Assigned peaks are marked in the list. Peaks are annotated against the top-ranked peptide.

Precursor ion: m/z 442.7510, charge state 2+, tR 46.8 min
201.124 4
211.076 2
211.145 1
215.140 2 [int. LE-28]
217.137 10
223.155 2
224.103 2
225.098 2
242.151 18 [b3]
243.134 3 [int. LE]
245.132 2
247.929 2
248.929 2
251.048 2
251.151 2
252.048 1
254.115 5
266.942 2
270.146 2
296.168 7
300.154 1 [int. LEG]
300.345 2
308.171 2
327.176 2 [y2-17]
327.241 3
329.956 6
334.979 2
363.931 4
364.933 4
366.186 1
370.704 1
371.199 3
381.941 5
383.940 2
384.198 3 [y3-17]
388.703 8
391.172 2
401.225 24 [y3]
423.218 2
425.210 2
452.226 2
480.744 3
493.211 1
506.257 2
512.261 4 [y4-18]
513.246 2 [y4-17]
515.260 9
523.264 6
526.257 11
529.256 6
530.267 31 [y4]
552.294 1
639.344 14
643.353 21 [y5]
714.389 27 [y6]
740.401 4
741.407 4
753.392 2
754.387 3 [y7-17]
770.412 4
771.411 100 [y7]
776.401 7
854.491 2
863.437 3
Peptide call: IGALEGYR(+6.02), 99%
Modified residues: a heavy SILAC label on R8
Formula: C33[13C]6H63N11O12
Monoisotopic mass: 883.4859 Da
Precursor error: +1.8 ppm
Source protein: Asparagine--tRNA ligase, cytoplasmic (NARS1, O43776)

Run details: The sample derives from Homo sapiens. Experimental condition: strain: Jurkat (CD22BBz CAR clone) co-incubated with NALM6; material: cells; time: 15 min co-incubation; extract: phosphopeptides (TiO2 and Fe-NTA enrichment); fraction: high pH fraction 11. Protease for the digest: trypsin. Which instrument and fragmentation? Q Exactive HF-X and HCD.